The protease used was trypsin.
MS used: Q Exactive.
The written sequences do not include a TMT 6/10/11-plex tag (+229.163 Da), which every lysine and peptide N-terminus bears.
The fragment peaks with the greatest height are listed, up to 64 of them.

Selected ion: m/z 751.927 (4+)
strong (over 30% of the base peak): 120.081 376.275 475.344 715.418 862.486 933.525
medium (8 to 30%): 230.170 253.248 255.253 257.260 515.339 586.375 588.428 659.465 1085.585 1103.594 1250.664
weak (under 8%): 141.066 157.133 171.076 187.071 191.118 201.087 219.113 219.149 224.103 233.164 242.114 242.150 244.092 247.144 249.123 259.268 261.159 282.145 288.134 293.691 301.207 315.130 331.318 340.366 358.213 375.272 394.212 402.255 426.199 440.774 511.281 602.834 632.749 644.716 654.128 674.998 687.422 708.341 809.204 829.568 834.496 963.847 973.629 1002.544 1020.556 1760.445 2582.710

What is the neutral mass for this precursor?
It is 3003.679 Da, since (m/z − 1.00728) × 4 gives that value.

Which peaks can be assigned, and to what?
715.418 → b5
120.081 → F immonium
862.486 → b6
933.525 → b7
376.275 → y1
475.344 → y2
659.465 → y4
588.428 → y3
1103.594 → b9-H2O
586.375 → b4
1250.664 → b10-H2O
515.339 → b3
230.170 → tag ion
261.159 → FI internal
687.422 → a5
247.144 → FV internal
402.255 → b2
219.149 → FV-CO internal
187.071 → GE internal
219.113 → FA internal
1002.544 → b8-H2O
191.118 → FA-CO internal
233.164 → FI-CO internal
829.568 → y6
1020.556 → b8
973.629 → y8
834.496 → a6
244.092 → GEG internal
394.212 → FVF internal
201.087 → AE internal
249.123 → TF internal
315.130 → AGEG internal
242.150 → GLA internal
301.207 → b1

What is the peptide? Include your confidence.
ATLAEFASTFIFVFAGEGSGLALVK
Posterior probability: 99%
Other candidates: nothing close

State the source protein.
Probable aquaporin TIP-type (KIW84_013311, A0A9D5GXV7, Pisum sativum), residues 22 to 46.